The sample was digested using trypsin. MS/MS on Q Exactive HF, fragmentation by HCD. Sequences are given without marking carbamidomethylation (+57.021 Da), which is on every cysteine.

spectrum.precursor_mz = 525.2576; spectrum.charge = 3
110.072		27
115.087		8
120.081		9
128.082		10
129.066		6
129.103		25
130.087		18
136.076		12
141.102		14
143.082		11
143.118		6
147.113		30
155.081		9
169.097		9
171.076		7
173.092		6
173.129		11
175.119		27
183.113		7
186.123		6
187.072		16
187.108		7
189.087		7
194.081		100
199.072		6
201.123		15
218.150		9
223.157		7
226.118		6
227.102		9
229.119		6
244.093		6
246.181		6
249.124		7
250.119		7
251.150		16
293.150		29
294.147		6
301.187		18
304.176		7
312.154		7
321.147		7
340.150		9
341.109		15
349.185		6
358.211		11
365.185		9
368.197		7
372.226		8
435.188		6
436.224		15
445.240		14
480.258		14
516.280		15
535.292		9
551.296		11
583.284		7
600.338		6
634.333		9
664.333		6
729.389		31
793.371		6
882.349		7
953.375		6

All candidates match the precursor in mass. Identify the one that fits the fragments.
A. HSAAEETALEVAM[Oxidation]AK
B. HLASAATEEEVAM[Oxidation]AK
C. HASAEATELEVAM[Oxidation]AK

B, i.e. HLASAATEEEVAM[Oxidation]AK.

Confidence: 0.99
Peaks accounted for: {"y1+": 147.113, "y2+": 218.150, "y3+": 365.185, "y4+": 436.224, "y5+": 535.292, "y6+": 664.333, "y7+": 793.371, "b2+": 251.150, "b5+": 480.258, "b6+": 551.296, "y1-H2O+": 129.103, "y1-NH3+": 130.087, "y2-NH3+": 201.123, "y3-CH4SO+": 301.187, "y4-CH4SO+": 372.226, "y6-CH4SO+": 600.338, "b3-H2O+": 304.176, "b7-H2O+": 634.333, "a2+": 223.157, "imm(H)": 110.072}